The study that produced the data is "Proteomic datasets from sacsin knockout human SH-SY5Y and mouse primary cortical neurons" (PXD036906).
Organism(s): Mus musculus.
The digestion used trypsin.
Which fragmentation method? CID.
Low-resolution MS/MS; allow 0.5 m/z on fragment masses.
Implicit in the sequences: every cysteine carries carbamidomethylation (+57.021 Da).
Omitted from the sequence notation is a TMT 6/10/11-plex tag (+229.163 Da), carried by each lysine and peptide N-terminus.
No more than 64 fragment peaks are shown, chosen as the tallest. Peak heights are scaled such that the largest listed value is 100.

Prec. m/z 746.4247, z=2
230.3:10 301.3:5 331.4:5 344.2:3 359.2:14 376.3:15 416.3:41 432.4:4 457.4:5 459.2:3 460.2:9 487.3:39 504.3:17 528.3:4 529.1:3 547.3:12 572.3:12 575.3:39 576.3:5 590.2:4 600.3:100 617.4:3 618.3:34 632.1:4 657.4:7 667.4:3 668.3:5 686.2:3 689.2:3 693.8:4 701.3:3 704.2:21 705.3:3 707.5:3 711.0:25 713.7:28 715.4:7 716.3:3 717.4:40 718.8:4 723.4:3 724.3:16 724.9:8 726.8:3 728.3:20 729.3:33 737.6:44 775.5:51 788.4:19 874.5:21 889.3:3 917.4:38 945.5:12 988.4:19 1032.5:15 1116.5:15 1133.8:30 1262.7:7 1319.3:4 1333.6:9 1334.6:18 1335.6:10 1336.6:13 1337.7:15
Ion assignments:
* 376.3 = y1 +K
* 504.3 = y2 +Q
* 575.3 = y3 +A
* 775.5 = y5 +AE
* 874.5 = y6 +V
* 945.5 = y7 +A
* 1032.5 = y8 +S
* 460.2 = b2 +ET
* 547.3 = b3 +S
* 618.3 = b4 +A
* 717.4 = b5 +V
* 788.4 = b6 +A
* 917.4 = b7 +E
* 988.4 = b8 +A
* 1116.5 = b9 +Q
* 487.3 = y2-NH3
* 600.3 = b4-H2O
* 590.2 = a4
* 359.2 = b1 or y1-NH3
* 737.6 = prec-H2O^2
* 576.3 = y3 M+1
Rank 1: ETSAVAEAQK
How sure: 0.99
Modified residues: only the fixed ones | Monoisotopic mass: 1490.8346 Da | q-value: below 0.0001 | Protein: N-alpha-acetyltransferase 35, NatC auxiliary subunit (Naa35, Q6PHQ8) | Species: Mus musculus